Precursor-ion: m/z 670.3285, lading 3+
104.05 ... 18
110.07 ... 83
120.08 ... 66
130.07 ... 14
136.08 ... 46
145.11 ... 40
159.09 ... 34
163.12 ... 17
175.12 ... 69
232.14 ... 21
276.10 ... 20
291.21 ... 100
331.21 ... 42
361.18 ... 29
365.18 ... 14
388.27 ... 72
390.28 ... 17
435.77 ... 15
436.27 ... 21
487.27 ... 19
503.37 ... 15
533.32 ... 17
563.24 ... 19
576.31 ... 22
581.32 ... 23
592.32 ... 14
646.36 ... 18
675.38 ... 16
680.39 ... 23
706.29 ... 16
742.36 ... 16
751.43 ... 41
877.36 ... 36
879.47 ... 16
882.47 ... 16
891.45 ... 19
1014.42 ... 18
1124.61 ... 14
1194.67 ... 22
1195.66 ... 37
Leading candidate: (itraq4)-QFLFAMLHAQDSDEGR (prob. 99%)
Monoisotopic mass: 2007.9594 Da
Precursor mass error: +2.1 ppm
Share of listed intensity explained: 42%
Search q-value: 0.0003
Source protein: X-linked retinitis pigmentosa GTPase regulator-interacting protein 1 (Rpgrip1, Q9EPQ2)
Observed mass: 2007.964 Da
Annotated peaks:
104.05 ... 18 imm(M)
110.07 ... 83 imm(H)
120.08 ... 66 imm(F)
130.07 ... 14 unknown
136.08 ... 46 unknown
145.11 ... 40 cleaved tag
159.09 ... 34 unknown
163.12 ... 17 unknown
175.12 ... 69 y_1
232.14 ... 21 y_2
276.10 ... 20 unknown
291.21 ... 100 unknown
331.21 ... 42 unknown
361.18 ... 29 y_3
365.18 ... 14 unknown
388.27 ... 72 unknown
390.28 ... 17 unknown
435.77 ... 15 unknown
436.27 ... 21 unknown
487.27 ... 19 unknown
503.37 ... 15 unknown
533.32 ... 17 b_3
563.24 ... 19 y_5
576.31 ... 22 unknown
581.32 ... 23 unknown
592.32 ... 14 unknown
646.36 ... 18 unknown
675.38 ... 16 unknown
680.39 ... 23 b_4
706.29 ... 16 unknown
742.36 ... 16 unknown
751.43 ... 41 b_5
877.36 ... 36 y_8
879.47 ... 16 unknown
882.47 ... 16 b_6
891.45 ... 19 unknown
1014.42 ... 18 y_9
1124.61 ... 14 unknown
1194.67 ... 22 unknown
1195.66 ... 37 unknown

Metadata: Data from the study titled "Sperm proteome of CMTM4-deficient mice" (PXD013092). Sample organism: Mus musculus. Conditions of this sample: material: sperm; itraq mix: Cmtm4 knockout and wild type. Protein cleavage by trypsin. Spectrometer: Q Exactive.